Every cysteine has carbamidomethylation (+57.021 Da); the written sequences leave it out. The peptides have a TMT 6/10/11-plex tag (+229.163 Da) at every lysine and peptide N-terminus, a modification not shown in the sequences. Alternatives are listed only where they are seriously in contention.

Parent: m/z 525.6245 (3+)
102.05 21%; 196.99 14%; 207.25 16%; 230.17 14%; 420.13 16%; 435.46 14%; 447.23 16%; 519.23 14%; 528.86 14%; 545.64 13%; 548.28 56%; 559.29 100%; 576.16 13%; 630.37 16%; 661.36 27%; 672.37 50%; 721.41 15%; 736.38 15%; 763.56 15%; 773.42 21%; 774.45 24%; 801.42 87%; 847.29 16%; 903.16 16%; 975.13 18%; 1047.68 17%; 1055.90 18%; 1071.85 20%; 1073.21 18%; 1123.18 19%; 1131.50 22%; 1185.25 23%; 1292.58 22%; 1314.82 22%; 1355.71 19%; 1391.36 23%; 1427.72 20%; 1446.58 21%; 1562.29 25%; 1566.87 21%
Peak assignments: 102.05 imm E | 230.17 intact tag | 447.23 y4 | 548.28 y5 | 559.29 b3 | 661.36 y6 | 672.37 b4 | 773.42 a5 | 774.45 y7 | 801.42 b5
Shortlist:
#1 DVDIEIITSGQR (99%)
Mods: only the fixed ones
Molecular formula: C64[13C]4H116N17[15N]O24
Precursor mass error: +0.1 ppm
Intensity explained: 44%
Cleavages seen: 6 of 11
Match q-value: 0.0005
Residues whose order the peaks leave open: D1-D3, S9-R12

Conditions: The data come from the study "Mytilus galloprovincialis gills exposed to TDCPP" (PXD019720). Organism of origin: Mytilus galloprovincialis. The sample: run type: fraction series; material: gills; mixed conditions: control, solvent control (acetone) and TDCPP 10 µg/L at 7 and 28 days; extract: high pH reversed-phase peptide fraction; fraction: fraction 3. The sample was digested using trypsin. Data acquired on LTQ Orbitrap Elite.